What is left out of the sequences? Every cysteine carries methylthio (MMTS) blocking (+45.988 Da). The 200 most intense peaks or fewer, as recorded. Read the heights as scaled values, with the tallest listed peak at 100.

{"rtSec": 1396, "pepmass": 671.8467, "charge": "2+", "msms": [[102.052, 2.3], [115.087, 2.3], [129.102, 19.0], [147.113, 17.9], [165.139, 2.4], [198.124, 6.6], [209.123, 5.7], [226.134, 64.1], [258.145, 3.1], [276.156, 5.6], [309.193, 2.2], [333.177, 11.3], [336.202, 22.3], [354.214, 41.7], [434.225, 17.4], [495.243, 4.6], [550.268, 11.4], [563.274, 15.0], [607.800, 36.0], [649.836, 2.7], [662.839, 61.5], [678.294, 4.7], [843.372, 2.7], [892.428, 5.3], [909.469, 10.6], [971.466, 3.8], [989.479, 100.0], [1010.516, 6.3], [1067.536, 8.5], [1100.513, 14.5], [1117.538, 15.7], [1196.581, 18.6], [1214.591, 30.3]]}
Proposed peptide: KPQPITDETGEK (near certain)
Mods: none | Chemical formula: C57H95N15O22 | Calculated mass: 1341.6776 Da | Precursor mass error: +0.9 ppm | Cleavages seen: 9 of 11
Labelled peaks:
y9	989.479
parent-H2O++	662.839
b3	354.214
y11++	607.800
y11	1214.591
b3-H2O	336.202
y1-H2O	129.102
b11	1196.581
y1	147.113
y4	434.225
y10	1117.538
y10-NH3	1100.513
y10-H2O++	550.268
y3	333.177
b8	909.469
b10	1067.536
b9	1010.516
y2	276.156
y8	892.428
y6	678.294
y9++	495.243
y9-H2O	971.466
y2-H2O	258.145

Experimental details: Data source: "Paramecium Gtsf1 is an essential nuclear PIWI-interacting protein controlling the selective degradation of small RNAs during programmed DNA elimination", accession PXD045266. The sample is from Paramecium triaurelia. Experimental condition: strain: 51; material: whole cells; time: about 1.5 h before onset of autogamy; extract: anti-FLAG immunoprecipitation. Protease: trypsin. The measurements were made on LTQ Orbitrap Elite.